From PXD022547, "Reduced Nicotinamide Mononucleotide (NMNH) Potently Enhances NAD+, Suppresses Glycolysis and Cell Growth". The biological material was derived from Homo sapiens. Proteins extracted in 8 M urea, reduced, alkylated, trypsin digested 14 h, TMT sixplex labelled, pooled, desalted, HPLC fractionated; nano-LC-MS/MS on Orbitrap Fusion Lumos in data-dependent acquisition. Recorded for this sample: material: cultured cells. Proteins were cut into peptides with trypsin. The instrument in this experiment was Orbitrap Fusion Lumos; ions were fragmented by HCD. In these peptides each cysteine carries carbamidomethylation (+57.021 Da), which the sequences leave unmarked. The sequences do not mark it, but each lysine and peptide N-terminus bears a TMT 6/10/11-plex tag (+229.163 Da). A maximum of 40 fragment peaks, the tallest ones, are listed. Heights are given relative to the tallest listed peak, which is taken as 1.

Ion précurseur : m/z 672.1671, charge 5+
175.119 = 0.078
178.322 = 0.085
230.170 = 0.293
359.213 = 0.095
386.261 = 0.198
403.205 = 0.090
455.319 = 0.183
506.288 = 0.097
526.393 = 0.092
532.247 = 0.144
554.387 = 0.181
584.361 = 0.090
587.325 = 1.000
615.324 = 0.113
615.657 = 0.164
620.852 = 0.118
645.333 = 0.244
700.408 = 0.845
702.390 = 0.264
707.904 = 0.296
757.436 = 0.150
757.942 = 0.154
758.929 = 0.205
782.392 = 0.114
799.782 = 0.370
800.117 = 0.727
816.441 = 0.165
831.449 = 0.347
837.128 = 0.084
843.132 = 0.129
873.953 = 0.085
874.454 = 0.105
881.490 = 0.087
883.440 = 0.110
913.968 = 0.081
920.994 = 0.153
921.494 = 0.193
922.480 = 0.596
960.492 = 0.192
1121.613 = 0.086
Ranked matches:
1. ELDIMEPKVPDDIYKTHLENNR (99%)
Modified residues: only the fixed ones
Formula: C140[13C]12H245N34[15N]3O45S
Monoisotopic mass: 3355.8055 Da
Intensity explained: 92%
Bonds covered: 18 of 21
Source protein: 26S proteasome non-ATPase regulatory subunit 2 (PSMD2, Q13200)
Species: Homo sapiens
Measured neutral mass: 3355.799 Da
Order taken from the database: L2-D3, P7-K8
What each peak is:
| m/z | ion |
|---|---|
| 175.12 | y(1) |
| 230.17 | intact tag |
| 359.21 | b(1) |
| 403.21 | y(3) |
| 455.32 | internal PK |
| 506.29 | y(10) 3+ |
| 532.25 | y(4) |
| 554.39 | internal PKV |
| 584.36 | internal EPK |
| 587.33 | b(3) |
| 615.32 | y(13) 3+ |
| 615.66 | y(13) 3+ isotope |
| 620.85 | y(8) 2+ |
| 645.33 | y(5) |
| 700.41 | b(4) |
| 702.39 | y(9) 2+ |
| 707.90 | b(8) 2+ |
| 757.44 | b(9) 2+ |
| 757.94 | b(9) 2+ isotope |
| 758.93 | y(10) 2+ |
| 782.39 | y(6) |
| 799.78 | y(16) 3+ |
| 800.12 | y(16) 3+ isotope |
| 816.44 | y(11) 2+ |
| 831.45 | b(5) |
| 873.95 | y(12) 2+ |
| 874.45 | y(12) 2+ isotope |
| 881.49 | internal PKVPDD |
| 883.44 | y(7) |
| 913.97 | y(13)-NH3 2+ |
| 920.99 | b(12) 2+ |
| 921.49 | b(12) 2+ isotope |
| 922.48 | y(13) 2+ |
| 960.49 | b(6) |